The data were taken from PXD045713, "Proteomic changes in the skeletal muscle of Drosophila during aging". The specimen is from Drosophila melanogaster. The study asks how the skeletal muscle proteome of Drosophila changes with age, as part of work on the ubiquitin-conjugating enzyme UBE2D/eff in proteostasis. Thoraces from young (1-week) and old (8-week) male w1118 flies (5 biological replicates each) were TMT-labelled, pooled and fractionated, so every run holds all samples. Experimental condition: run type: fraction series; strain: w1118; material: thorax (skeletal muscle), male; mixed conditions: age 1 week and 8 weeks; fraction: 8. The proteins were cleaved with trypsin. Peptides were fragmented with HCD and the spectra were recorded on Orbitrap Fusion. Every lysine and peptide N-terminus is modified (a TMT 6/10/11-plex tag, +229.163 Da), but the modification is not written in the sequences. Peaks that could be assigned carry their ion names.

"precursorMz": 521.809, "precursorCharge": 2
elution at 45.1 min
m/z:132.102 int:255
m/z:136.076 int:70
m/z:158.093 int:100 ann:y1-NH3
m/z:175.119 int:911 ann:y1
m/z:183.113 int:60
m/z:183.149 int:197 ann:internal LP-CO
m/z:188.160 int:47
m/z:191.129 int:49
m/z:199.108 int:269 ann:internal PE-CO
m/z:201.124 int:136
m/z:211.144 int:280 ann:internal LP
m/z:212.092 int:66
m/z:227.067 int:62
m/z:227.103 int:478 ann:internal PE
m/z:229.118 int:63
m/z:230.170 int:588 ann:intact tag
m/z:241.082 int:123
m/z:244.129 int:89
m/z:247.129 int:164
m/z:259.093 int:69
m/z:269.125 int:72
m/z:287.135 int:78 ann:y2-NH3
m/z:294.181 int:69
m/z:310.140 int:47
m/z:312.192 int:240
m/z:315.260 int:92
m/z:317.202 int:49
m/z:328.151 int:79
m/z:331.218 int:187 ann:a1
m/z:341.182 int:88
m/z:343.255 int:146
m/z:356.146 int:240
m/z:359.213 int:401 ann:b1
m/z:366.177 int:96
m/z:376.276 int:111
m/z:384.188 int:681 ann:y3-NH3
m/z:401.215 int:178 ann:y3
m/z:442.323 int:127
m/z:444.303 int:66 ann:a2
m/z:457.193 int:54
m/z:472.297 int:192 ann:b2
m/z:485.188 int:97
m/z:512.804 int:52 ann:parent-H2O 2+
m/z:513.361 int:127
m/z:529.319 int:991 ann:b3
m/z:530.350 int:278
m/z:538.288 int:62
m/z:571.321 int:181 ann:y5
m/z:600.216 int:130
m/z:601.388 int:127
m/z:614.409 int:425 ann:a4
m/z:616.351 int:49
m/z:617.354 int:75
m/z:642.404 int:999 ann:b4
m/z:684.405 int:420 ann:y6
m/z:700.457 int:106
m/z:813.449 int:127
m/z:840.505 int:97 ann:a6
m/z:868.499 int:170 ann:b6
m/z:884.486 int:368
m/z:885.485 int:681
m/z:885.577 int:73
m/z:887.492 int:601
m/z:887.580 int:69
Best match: ELGLPER (confidence 95%)
Mods: only the fixed ones
Calculated monoisotopic mass: 1041.6021 Da
Share of listed intensity explained: 58%
Bonds covered: 5 of 6
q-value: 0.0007
Taxon: Drosophila melanogaster
Order not fixed by the main ion series: P5-E6